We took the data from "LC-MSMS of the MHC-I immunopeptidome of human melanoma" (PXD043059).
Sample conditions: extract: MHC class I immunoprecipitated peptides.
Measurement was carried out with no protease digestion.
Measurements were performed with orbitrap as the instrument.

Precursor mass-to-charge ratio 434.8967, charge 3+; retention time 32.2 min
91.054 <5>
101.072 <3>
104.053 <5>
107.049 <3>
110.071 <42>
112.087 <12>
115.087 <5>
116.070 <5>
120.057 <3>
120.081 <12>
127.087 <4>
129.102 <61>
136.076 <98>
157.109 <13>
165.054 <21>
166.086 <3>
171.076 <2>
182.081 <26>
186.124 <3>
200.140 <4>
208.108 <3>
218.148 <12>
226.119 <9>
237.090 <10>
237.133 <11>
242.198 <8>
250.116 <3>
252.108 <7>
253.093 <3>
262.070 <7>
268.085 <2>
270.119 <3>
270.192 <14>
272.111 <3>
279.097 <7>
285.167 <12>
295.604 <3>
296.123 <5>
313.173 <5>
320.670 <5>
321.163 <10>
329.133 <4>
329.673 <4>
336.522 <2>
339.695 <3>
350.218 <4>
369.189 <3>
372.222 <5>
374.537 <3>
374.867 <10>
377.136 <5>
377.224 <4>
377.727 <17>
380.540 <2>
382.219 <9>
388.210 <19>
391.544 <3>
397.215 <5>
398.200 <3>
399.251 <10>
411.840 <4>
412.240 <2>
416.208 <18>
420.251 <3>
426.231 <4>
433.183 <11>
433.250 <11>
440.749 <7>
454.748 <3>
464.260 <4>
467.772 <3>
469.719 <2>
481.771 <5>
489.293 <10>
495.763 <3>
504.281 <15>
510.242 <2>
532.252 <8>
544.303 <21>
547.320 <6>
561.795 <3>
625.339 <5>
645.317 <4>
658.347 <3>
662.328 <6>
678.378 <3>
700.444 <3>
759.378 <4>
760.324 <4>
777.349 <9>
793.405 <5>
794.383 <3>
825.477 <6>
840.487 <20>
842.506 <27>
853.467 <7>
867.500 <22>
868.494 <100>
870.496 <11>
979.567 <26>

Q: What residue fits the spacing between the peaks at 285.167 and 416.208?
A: The gap amounts to 131.041; the matching residue is methionine (M) at residue mass 131.040.

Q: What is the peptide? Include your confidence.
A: RQMKNIVHNY, probability 99%

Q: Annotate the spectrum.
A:
mz,ion
101.072,immonium Q
104.053,immonium M
110.071,immonium H
112.087,immonium R-NH3
136.076,immonium Y
182.081,y1
279.097,y2-NH3
285.167,b2
296.123,y2
320.670,b5-H2O(2+)
321.163,b5-NH3(2+)
329.673,b5(2+)
350.218,IVH internal
388.210,a3
398.200,b3-H2O
416.208,b3
433.183,y3
464.260,NIVH internal
495.763,b8-NH3(2+)
504.281,b8(2+)
532.252,y4
544.303,b4
658.347,b5
759.378,y6
842.506,a7
853.467,b7-NH3
870.496,b7

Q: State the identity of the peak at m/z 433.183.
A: m/z 433.183, ion y3, the last 3 residues (HNY), charge 1+.

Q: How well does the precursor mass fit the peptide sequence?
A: That is an error of +1.5 ppm, since the calculated m/z is 434.8960.

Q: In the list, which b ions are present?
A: b2, b3, b4, b5, b7 and b8.

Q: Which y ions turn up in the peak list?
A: y1, y2, y3, y4 and y6.